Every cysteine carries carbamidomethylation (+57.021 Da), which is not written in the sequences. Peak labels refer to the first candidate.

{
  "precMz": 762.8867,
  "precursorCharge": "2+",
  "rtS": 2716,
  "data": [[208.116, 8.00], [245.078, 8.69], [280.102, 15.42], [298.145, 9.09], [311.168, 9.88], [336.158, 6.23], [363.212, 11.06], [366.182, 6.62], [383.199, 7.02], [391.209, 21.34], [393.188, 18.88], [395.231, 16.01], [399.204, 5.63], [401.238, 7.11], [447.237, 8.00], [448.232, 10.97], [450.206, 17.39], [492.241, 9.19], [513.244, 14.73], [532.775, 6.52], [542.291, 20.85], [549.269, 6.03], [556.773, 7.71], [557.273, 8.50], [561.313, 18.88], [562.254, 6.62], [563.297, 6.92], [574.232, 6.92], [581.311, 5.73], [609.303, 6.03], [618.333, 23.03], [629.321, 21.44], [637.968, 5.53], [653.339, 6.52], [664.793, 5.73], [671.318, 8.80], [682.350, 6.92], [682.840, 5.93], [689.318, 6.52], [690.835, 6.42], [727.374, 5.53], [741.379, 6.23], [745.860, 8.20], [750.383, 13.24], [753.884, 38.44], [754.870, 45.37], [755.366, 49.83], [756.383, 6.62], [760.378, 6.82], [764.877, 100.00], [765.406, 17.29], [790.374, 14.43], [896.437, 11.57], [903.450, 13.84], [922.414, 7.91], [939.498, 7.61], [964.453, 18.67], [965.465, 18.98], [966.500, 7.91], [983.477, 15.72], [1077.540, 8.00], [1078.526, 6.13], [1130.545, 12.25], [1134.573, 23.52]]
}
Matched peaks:
  363.21 a4
  383.20 b8^2
  391.21 b4
  395.23 y3
  448.23 b5
  492.24 b10^2
  542.29 y4
  556.77 b11-H2O^2
  557.27 b11-H2O^2 13C
  561.31 b6
  618.33 b7
  629.32 y5
  753.88 precursor-H2O^2
  760.38 y6
  765.41 b8
  896.44 b9
  964.45 y8
  965.47 b10-H2O
  983.48 b10
  1077.54 y9
  1130.55 b11
  1134.57 y10
Candidate: [Delta:H(2)C(2)]-HGGLGLGFMSFFTK
Estimated confidence: 50%
Lower-ranked matches: n/a
Measured neutral mass: 1523.759 Da

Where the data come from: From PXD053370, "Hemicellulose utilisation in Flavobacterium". Taxonomy: Flavobacterium sp. F52. Sample details: strain: DSM2064 (UW101); material: whole cells; medium: minimal A medium with xyloglucan. The sample was digested using trypsin. Acquired on Orbitrap Fusion.